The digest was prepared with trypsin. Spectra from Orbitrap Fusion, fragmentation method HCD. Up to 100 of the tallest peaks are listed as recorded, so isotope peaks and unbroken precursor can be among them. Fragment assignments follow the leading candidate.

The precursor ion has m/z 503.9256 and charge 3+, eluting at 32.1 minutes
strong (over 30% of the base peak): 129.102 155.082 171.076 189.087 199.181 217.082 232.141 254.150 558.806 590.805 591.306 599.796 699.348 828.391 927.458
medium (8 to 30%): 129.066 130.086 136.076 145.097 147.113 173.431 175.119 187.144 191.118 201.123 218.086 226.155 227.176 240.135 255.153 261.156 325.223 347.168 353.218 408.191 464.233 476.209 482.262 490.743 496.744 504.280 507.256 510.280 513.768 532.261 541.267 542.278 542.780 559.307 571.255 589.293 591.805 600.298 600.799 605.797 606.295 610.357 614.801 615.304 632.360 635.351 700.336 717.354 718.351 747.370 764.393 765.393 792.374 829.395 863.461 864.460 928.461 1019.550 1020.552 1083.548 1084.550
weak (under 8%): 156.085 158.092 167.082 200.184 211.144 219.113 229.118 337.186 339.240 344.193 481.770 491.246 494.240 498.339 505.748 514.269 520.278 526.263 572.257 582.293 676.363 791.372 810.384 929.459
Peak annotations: y1 +K (147.113), y2 +N (261.156), y3 +M(ox) (408.191), y4 +Y (571.255), y5 +K (699.348), y6 +E (828.391), y7 +V (927.458), y7^2 (464.233), y8^2 +V (513.768), y9 +G (1083.548), y9^2 (542.278), y10^2 +P (590.805), b2 +TD (217.082), y1-18 (129.102), y1-17 (130.086), y3-64 (344.193), y4-64 (507.256), y5-64 (635.351), y6-64 (764.393), y6-18 (810.384), y7-64 (863.461), y8-64^2 (481.770), y9-64 (1019.550), y9-64^2 (510.280), y10-64^2 (558.806), y10-17^2 (582.293), a2 (189.087), internal-PGV (254.150), internal-PGVV (353.218), internal-PGVVE (482.262), internal-VEKY (520.278), internal-PGVVEK (610.357), immonium Y (136.076), b2 13C (218.086), internal-PGV 13C (255.153), y8^2 13C (514.269), y9^2 13C (542.780), y10-64^2 13C (559.307), y4 13C (572.257), y10^2 13C (591.306), y10^2 13C2 (591.805), y6-64 13C (765.393), y6 13C (829.395), y7-64 13C (864.460), y7 13C (928.461), y7 13C2 (929.459), y9-64 13C (1020.552), y9 13C (1084.550)
Leading candidate: TDIPGVVEKYM(ox)NK - secure
Mods: oxidation on M11 | Elemental formula: C66H108N16O22S | Precursor mass error: +0.3 ppm | Share of listed intensity explained: 56% | Precursor neutral mass: 1508.755 Da | Residues the ladder does not order: T1-D2